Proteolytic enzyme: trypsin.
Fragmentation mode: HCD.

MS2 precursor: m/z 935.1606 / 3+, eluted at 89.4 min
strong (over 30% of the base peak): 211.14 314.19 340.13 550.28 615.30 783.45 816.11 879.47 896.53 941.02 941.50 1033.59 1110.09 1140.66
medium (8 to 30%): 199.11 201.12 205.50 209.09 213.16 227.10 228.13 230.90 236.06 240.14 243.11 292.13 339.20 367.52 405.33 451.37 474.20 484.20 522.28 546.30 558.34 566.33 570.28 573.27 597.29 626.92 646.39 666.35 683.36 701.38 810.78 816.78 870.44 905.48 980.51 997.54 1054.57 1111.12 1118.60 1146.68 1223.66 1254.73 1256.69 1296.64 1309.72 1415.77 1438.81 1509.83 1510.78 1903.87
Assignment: EPMPIQNIANSVAEYIHIHTLGISR (firm, 99%)
Mass error: +4.0 ppm
Share of listed intensity explained: 45%
Observed mass: 2802.460 Da
Residues the ladder does not order: E1-P2, P4-I5, N10-V12, T20-R25
Matched peaks: 783.45 y7 | 941.02 y17++ | 1033.59 y9 | 340.13 b3-H2O | 896.53 y8 | 816.11 y22+++ | 1110.09 y20-NH3++ | 550.28 b5-H2O | 566.33 PIQNI internal | 339.20 PIQ internal | 1118.60 y20++ | 646.39 y6 | 997.54 y18++ | 1309.72 y11 | 1438.81 y12 | 1223.66 y22++ | 1146.68 y10 | 1509.83 y13 | 905.48 y16++ | 1054.57 y19++ | 227.10 b2 | 199.11 a2 | 209.09 b2-H2O